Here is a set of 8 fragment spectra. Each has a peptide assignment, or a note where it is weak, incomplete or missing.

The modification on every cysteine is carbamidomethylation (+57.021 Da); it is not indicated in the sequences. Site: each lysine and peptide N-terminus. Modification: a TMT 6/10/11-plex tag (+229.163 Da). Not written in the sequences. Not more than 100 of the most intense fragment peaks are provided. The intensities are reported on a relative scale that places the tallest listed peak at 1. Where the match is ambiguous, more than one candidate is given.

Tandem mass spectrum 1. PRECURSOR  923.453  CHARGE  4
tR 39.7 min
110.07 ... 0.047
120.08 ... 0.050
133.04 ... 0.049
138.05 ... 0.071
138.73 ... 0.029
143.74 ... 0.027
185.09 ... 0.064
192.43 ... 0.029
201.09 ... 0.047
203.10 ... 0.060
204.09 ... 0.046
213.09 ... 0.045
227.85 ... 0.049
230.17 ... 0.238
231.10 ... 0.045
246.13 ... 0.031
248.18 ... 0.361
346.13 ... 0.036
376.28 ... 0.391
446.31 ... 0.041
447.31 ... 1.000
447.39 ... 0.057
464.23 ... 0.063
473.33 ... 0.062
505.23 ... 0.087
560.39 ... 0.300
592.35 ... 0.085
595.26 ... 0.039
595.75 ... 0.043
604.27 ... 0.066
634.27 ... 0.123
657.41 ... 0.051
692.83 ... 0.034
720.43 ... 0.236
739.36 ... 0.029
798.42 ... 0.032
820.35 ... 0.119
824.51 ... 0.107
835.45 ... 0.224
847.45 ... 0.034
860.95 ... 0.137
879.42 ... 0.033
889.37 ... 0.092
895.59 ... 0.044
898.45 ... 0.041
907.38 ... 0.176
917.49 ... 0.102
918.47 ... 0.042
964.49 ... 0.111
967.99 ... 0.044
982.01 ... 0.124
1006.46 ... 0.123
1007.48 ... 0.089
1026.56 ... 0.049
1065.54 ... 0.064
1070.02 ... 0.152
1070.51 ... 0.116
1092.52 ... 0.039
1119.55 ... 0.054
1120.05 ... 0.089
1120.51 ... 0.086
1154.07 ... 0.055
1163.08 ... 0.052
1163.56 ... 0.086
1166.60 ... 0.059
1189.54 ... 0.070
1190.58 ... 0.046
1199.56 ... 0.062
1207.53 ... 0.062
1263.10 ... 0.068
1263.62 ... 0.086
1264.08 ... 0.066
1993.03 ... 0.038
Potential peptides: no reliable match

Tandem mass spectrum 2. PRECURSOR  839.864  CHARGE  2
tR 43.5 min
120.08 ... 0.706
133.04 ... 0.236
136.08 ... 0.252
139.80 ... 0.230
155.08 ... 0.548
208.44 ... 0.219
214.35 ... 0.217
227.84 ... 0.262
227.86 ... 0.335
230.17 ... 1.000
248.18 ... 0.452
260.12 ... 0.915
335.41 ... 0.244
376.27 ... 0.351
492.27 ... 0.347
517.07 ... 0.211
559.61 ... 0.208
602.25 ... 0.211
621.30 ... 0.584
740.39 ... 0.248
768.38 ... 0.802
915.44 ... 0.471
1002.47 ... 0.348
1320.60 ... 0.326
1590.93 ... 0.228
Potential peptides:
1. FDEFFSEGCAPGS 99%
Annotation: [(120.08, "Imm-F"), (133.04, "Imm-C(cam)"), (155.08, "PG internal"), (230.17, "whole tag"), (260.12, "y3+"), (492.27, "b2+"), (621.30, "b3+"), (768.38, "b4+"), (915.44, "b5+"), (1002.47, "b6+")]

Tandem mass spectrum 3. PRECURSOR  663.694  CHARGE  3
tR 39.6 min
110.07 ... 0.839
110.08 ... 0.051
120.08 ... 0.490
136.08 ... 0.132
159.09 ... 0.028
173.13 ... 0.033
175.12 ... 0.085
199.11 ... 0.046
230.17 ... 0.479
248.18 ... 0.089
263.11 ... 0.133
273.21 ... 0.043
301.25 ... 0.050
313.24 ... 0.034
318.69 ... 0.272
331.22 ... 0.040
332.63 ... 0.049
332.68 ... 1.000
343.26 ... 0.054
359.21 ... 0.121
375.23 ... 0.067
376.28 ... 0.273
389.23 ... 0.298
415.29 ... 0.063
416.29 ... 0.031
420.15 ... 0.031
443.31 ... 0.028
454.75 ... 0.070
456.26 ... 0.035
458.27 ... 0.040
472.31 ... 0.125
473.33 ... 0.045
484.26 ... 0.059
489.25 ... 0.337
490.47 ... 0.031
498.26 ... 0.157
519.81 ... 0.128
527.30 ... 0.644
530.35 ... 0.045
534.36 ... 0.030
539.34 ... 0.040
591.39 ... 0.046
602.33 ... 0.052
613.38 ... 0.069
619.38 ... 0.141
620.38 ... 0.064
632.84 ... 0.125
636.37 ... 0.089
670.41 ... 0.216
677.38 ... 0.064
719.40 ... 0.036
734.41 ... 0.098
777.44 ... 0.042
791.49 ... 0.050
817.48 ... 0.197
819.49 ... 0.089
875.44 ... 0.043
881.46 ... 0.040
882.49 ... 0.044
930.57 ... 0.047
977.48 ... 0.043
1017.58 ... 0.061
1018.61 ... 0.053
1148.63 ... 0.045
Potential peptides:
1. EPAHLMSLFGGKPM[Oxidation] 65%
2. EPAHLMSLFGGKP[Oxidation]M 30%
Annotation (best match): [(110.07, "Imm-H"), (120.08, "Imm-F"), (199.11, "y2-CH4SO+"), (230.17, "whole tag"), (263.11, "y2+"), (331.22, "a1+"), (332.68, "b4++"), (359.21, "b1+"), (389.23, "b5++"), (454.75, "b6++"), (456.26, "b2+"), (472.31, "GGK internal"), (489.25, "b7-H2O++"), (498.26, "b7++"), (527.30, "b3+"), (613.38, "y4-CH4SO+"), (670.41, "y5-CH4SO+"), (677.38, "y4+"), (734.41, "y5+"), (777.44, "b5+"), (817.48, "y6-CH4SO+"), (881.46, "y6+"), (1148.63, "y9-CH4SO+")]

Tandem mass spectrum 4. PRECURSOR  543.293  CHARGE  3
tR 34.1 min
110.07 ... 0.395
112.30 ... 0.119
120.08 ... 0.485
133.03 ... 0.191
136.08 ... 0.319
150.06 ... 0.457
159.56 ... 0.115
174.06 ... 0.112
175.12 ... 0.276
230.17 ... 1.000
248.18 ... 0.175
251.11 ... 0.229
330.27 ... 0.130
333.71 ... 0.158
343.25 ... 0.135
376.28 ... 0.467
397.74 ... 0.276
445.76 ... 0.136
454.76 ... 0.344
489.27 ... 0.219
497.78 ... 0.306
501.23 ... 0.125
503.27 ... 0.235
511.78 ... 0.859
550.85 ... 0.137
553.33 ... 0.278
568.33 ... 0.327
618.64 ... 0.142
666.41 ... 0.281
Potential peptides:
1. SVHLQNNLIETM 99%
Annotation: [(110.07, "Imm-H"), (150.06, "y1+"), (230.17, "whole tag"), (251.11, "y2+"), (333.71, "b4++"), (397.74, "b5++"), (445.76, "b6-H2O++"), (454.76, "b6++"), (503.27, "b7-NH3++"), (511.78, "b7++"), (553.33, "b3+"), (568.33, "b8++"), (666.41, "b4+")]

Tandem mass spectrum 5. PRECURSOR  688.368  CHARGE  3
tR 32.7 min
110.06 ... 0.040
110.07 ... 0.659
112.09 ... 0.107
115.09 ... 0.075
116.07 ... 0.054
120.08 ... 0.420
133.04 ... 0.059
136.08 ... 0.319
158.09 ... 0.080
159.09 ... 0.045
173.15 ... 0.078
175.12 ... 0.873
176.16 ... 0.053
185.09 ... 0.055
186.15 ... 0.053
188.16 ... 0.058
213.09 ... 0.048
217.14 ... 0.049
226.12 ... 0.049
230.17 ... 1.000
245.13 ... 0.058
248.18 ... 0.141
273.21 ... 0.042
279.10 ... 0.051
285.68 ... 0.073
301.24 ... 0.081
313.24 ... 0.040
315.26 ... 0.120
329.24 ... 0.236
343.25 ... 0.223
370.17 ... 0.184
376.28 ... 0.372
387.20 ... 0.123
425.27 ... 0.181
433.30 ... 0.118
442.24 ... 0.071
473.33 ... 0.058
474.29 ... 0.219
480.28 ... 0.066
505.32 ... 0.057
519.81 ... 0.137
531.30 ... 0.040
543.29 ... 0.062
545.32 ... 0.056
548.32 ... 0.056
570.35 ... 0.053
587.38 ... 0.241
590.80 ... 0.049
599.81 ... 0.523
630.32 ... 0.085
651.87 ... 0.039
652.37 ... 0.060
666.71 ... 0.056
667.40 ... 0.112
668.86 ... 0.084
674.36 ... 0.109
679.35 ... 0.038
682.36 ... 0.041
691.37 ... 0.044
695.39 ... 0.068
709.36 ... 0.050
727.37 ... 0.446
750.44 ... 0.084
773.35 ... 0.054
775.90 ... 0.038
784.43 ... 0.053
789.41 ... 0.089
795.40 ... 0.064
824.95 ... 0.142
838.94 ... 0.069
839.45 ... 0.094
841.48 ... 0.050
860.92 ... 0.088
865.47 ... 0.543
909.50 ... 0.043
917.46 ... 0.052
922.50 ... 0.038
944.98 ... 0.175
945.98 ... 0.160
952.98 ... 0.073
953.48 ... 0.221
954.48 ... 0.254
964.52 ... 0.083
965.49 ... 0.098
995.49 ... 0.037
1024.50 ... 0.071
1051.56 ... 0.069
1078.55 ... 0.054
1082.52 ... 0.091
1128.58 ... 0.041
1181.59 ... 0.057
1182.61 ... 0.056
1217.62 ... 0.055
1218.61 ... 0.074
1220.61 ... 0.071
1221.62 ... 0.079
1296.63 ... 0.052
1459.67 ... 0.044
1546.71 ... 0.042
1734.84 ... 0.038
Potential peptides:
1. LMIYEVSN[Deamidated]RPSGVPDR 85%
Annotation: [(112.09, "Imm-R-NH3"), (136.08, "Imm-Y"), (158.09, "y1-NH3+"), (175.12, "y1+"), (230.17, "whole tag"), (315.26, "a1+"), (343.25, "b1+"), (370.17, "y3-NH3+"), (387.20, "y3+"), (442.24, "y8++"), (474.29, "b2+"), (543.29, "y5+"), (587.38, "b3+"), (630.32, "y6+"), (668.86, "b9++"), (682.36, "p-H2O+++"), (709.36, "y7-H2O+"), (727.37, "y7+"), (750.44, "b4+"), (789.41, "b12++"), (795.40, "y14++"), (838.94, "b13++"), (839.45, "b13++ isotope"), (860.92, "y15++"), (865.47, "y8-H2O+"), (944.98, "b15++"), (1296.63, "y12-NH3+"), (1459.67, "y13-NH3+")]

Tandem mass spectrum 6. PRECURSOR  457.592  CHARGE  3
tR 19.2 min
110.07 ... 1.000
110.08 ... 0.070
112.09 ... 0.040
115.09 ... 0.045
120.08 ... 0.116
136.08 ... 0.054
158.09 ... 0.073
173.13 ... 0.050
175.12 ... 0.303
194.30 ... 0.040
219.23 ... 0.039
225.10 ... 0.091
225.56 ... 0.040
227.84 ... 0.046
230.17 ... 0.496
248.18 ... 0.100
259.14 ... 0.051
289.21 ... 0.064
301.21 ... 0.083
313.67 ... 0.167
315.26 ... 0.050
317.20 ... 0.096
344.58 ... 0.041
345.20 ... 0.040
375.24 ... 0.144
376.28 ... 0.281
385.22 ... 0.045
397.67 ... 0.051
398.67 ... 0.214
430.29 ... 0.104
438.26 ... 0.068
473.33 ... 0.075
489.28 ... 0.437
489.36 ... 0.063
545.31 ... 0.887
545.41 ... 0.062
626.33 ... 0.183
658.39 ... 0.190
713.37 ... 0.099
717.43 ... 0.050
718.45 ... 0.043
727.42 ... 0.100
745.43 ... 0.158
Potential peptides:
1. SLDLSHNSLR 99%
Annotation: [(110.07, "Imm-H"), (112.09, "Imm-R-NH3"), (158.09, "y1-NH3+"), (175.12, "y1+"), (225.10, "SH internal"), (230.17, "whole tag"), (289.21, "a1+"), (313.67, "y5++"), (317.20, "b1+"), (375.24, "y3+"), (489.28, "y4+"), (545.31, "b3+"), (626.33, "y5+"), (713.37, "y6+"), (727.42, "b5-H2O+"), (745.43, "b5+")]

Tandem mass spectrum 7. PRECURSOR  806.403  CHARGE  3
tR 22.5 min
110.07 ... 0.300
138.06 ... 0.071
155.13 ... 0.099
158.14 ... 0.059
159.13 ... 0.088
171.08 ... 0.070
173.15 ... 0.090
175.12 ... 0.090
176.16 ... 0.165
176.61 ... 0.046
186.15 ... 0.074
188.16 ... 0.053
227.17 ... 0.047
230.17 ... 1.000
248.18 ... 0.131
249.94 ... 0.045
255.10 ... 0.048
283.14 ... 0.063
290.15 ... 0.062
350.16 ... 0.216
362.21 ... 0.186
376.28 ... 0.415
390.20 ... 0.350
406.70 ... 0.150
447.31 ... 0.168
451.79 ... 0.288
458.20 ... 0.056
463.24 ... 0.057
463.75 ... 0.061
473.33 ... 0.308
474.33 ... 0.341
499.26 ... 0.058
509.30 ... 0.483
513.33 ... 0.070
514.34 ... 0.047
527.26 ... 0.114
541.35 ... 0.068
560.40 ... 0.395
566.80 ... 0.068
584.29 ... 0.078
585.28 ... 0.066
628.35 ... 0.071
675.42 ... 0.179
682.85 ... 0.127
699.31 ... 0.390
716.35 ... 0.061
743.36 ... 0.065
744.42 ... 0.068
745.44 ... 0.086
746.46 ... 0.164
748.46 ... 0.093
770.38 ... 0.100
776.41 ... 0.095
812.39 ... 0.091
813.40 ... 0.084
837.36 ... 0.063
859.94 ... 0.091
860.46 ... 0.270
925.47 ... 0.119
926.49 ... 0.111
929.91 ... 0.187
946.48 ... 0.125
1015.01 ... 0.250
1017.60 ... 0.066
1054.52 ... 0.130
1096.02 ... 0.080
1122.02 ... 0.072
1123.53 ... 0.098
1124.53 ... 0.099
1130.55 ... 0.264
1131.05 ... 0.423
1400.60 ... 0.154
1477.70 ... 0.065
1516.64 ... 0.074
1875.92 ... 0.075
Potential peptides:
1. CHGDLLECADDRADLAK 99%
Annotation: [(110.07, "Imm-H"), (230.17, "whole tag"), (350.16, "b4++"), (362.21, "a1+"), (376.28, "y1+"), (390.20, "b1+"), (406.70, "b5++"), (447.31, "y2+"), (451.79, "y6++"), (458.20, "ADDR internal"), (463.24, "b6++"), (499.26, "a2+"), (509.30, "y7++"), (527.26, "b2+"), (560.40, "y3+"), (566.80, "y8++"), (584.29, "b3+"), (675.42, "y4+"), (699.31, "b4+"), (746.46, "y5+"), (812.39, "b5+"), (859.94, "y13++"), (925.47, "b6+"), (1017.60, "y7+"), (1054.52, "b7+"), (1400.60, "b10+")]

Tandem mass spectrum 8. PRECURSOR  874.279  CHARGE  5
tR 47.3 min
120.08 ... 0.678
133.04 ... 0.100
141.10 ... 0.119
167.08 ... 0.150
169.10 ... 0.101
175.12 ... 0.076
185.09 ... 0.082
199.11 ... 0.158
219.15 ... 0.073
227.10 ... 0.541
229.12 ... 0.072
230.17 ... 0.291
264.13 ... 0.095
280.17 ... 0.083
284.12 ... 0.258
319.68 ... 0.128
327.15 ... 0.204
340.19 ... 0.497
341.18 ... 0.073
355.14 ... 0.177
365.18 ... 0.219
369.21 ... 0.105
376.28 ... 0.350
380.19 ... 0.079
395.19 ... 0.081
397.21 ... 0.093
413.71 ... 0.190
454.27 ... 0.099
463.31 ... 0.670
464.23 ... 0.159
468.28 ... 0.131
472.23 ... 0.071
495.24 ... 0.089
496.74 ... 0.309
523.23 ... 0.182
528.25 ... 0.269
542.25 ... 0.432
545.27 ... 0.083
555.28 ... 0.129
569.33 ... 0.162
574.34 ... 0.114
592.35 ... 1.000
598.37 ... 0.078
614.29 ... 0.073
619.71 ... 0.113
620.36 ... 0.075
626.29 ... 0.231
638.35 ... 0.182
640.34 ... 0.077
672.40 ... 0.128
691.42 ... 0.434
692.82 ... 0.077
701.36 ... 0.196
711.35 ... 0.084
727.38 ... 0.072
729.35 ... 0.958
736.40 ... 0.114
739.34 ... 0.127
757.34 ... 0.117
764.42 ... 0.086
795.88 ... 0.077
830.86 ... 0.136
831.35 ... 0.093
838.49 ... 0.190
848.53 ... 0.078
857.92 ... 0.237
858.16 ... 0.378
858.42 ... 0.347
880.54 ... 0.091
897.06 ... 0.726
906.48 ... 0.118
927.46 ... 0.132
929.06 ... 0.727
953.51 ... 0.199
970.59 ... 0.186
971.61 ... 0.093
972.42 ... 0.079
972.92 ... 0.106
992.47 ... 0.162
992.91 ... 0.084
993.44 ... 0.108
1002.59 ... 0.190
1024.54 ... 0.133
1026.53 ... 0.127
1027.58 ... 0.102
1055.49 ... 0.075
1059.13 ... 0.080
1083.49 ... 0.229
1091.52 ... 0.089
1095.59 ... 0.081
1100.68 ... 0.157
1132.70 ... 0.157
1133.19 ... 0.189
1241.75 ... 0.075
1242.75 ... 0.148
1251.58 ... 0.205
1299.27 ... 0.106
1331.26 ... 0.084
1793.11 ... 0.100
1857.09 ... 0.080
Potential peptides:
1. THTCPPCPAPELLGGPSVFLFPPKPKDTLM[Oxidation]ISR with an M+3 precursor 85%
Annotation: [(120.08, "Imm-F"), (133.04, "Imm-C(cam)"), (175.12, "y1+"), (230.17, "whole tag"), (340.19, "PEL internal"), (341.18, "GPSV internal"), (355.14, "CPP internal"), (365.18, "b4++"), (395.19, "PAPE internal"), (413.71, "b5++"), (468.28, "b2+"), (542.25, "b7++"), (569.33, "b3+"), (574.34, "KDT internal"), (619.71, "y12+++"), (626.29, "b9++"), (672.40, "y6-CH4SO+"), (701.36, "a4+"), (711.35, "b4-H2O+"), (729.35, "b4+"), (736.40, "y6+"), (739.34, "b11++"), (795.88, "b12++"), (897.06, "y12-CH4SO++"), (929.06, "y12++"), (970.59, "y13-CH4SO++"), (992.47, "b17-H2O++"), (1002.59, "y13++"), (1055.49, "a7+"), (1059.13, "y14++"), (1083.49, "b7+"), (1251.58, "b9+"), (1331.26, "y20++"), (1793.11, "y12-CH4SO+"), (1857.09, "y12+")]

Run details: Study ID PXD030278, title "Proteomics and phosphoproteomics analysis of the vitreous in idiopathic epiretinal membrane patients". organism=Homo sapiens. The sample: material: vitreous humor. Enzyme used for proteolysis: trypsin. Mass spectrometer: Orbitrap Exploris 480. Fragmentation method: HCD.